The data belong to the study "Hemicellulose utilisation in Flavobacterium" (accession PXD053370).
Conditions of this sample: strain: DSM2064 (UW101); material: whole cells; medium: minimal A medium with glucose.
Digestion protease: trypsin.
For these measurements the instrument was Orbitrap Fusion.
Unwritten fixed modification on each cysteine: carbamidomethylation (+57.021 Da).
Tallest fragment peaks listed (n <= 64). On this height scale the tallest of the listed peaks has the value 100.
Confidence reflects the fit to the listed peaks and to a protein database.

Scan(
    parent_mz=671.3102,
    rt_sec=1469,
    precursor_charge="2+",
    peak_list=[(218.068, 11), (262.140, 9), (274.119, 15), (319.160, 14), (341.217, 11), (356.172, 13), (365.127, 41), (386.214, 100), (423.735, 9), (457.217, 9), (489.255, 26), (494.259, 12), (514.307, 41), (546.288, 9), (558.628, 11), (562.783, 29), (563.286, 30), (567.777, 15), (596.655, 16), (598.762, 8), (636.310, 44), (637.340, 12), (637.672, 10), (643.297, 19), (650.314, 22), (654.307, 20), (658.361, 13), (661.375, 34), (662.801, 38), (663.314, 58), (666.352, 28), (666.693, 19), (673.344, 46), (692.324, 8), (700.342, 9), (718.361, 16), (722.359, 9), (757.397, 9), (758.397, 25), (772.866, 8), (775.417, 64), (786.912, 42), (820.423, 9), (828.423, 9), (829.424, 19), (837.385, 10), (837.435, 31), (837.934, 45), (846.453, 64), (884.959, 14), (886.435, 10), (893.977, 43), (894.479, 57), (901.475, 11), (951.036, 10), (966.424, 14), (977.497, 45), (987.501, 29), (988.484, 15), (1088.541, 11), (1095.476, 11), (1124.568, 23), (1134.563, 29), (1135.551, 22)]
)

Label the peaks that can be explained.
386.21 y3 +PNR; 514.31 y4 +K; 661.38 y5 +F; 775.42 y6 +N; 846.45 y7 +A; 423.74 y7 2+; 977.50 y8 +M; 489.26 y8 2+; 1124.57 y9 +F; 562.78 y9 2+; 365.13 b3 +GCF; 758.40 y6-NH3; 829.42 y7-NH3; 662.80 prec-NH3 2+; 563.29 y9 2+ isotope

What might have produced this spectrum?
GCFMANFKPNR
Probability: 0.99
Another precursor seems to contribute: FTEEDGSFHFK, charge 2, m/z 672.30; its peaks: 722.36 y6; 837.39 y7; 966.42 y8; 1095.48 y9